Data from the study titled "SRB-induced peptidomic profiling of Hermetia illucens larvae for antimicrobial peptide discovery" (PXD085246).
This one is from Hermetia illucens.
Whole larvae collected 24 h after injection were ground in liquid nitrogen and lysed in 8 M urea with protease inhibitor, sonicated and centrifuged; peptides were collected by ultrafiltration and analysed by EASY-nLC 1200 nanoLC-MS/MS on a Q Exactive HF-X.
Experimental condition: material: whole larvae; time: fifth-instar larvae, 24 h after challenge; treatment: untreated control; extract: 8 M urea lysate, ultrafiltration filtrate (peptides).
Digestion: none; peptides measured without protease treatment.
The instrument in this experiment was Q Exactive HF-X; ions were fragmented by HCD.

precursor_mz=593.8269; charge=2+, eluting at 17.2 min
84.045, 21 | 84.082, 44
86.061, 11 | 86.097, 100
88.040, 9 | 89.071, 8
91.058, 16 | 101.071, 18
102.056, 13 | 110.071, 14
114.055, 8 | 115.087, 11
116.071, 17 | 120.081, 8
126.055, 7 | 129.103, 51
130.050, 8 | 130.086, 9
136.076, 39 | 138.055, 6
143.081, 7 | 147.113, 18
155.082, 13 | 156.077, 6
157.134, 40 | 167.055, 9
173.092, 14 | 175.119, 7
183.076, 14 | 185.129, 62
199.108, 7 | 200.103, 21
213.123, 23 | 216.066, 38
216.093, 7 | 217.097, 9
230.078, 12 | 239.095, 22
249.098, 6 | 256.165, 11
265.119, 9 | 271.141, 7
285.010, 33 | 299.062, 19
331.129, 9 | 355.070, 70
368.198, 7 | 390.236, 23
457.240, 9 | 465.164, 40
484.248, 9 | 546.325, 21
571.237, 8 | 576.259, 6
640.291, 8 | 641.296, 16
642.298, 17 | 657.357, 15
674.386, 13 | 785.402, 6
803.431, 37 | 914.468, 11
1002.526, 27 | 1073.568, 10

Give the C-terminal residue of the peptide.
Lysine [K].

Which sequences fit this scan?
#1 IAAQEQGVGSVK [firm, 99%]

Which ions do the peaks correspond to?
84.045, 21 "Imm-E-H2O" | 84.082, 44 "Imm-K-NH3"
86.061, 11 "none" | 86.097, 100 "Imm-L/I"
88.040, 9 "none" | 89.071, 8 "none"
91.058, 16 "none" | 101.071, 18 "Imm-Q"
102.056, 13 "Imm-E" | 110.071, 14 "none"
114.055, 8 "none" | 115.087, 11 "none"
116.071, 17 "none" | 120.081, 8 "none"
126.055, 7 "none" | 129.103, 51 "y1-H2O"
130.050, 8 "none" | 130.086, 9 "y1-NH3"
136.076, 39 "none" | 138.055, 6 "none"
143.081, 7 "none" | 147.113, 18 "y1"
155.082, 13 "none" | 156.077, 6 "none"
157.134, 40 "a2" | 167.055, 9 "none"
173.092, 14 "none" | 175.119, 7 "none"
183.076, 14 "none" | 185.129, 62 "b2"
199.108, 7 "none" | 200.103, 21 "none"
213.123, 23 "none" | 216.066, 38 "none"
216.093, 7 "none" | 217.097, 9 "none"
230.078, 12 "none" | 239.095, 22 "none"
249.098, 6 "none" | 256.165, 11 "b3"
265.119, 9 "none" | 271.141, 7 "int AAQ"
285.010, 33 "none" | 299.062, 19 "none"
331.129, 9 "none" | 355.070, 70 "none"
368.198, 7 "none" | 390.236, 23 "y4"
457.240, 9 "y9-H2O^2" | 465.164, 40 "none"
484.248, 9 "none" | 546.325, 21 "y6"
571.237, 8 "none" | 576.259, 6 "none"
640.291, 8 "none" | 641.296, 16 "none"
642.298, 17 "none" | 657.357, 15 "y7-NH3"
674.386, 13 "y7" | 785.402, 6 "y8-H2O"
803.431, 37 "y8" | 914.468, 11 "y9-NH3"
1002.526, 27 "y10" | 1073.568, 10 "y11"

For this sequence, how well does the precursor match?
The calculated m/z is 593.8250, so the error is +3.3 ppm.

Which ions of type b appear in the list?
b2 and b3.